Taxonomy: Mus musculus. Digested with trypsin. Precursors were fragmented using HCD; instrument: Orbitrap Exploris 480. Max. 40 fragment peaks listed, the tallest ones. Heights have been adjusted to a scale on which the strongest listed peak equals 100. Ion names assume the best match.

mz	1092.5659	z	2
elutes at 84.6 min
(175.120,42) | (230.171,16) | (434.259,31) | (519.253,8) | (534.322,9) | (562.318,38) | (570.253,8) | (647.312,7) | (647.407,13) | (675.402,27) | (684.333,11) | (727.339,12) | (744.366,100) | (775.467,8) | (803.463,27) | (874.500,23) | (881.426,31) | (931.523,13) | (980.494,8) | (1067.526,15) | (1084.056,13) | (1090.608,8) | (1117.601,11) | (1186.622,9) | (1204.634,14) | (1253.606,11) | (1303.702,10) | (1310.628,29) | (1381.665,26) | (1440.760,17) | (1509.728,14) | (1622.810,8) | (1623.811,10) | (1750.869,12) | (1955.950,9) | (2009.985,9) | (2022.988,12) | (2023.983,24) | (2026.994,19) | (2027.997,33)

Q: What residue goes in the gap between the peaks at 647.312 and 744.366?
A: A residue mass of 97.053, that of proline (P), matches the observed gap of 97.054.

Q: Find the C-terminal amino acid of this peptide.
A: That is arginine (R).

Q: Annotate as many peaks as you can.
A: y1 +R at 175.120 | y4 +QTD at 519.253 | y6 +GA at 647.312 | y7 +P at 744.366 | y8 +H at 881.426 | y9 +V at 980.494 | y10 +S at 1067.526 | y11 +W at 1253.606 | y12 +G at 1310.628 | y13 +A at 1381.665 | y14 +Q at 1509.728 | y15 +L at 1622.810 | y16 +Q at 1750.869 | b1 +(tmtpro)-E at 434.259 | b2 +Q at 562.318 | b3 +L at 675.402 | b4 +Q at 803.463 | b5 +A at 874.500 | b6 +G at 931.523 | b7 +W at 1117.601 | b8 +S at 1204.634 | b9 +V at 1303.702 | b10 +H at 1440.760 | y7-NH3 at 727.339 | b8-H2O at 1186.622 | a2 at 534.322 | a3 at 647.407 | a4 at 775.467 | precursor-NH3++ at 1084.056 | internal-PGAQTD at 570.253 | y15 13C at 1623.811

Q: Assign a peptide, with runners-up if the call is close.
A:
1. (tmtpro)-EQLQAGWSVHPGAQTDR [99%]

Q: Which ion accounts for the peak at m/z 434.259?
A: m/z: 434.259 | Ion: b1 | Description: the first residue (E), charge 1+

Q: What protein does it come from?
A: Rabphilin-3A (Rph3a, P47708), residues 23 to 39.

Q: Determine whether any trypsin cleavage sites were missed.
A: Missed sites: 0.

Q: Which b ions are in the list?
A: b1, b2, b3, b4, b5, b6, b7, b8, b9 and b10.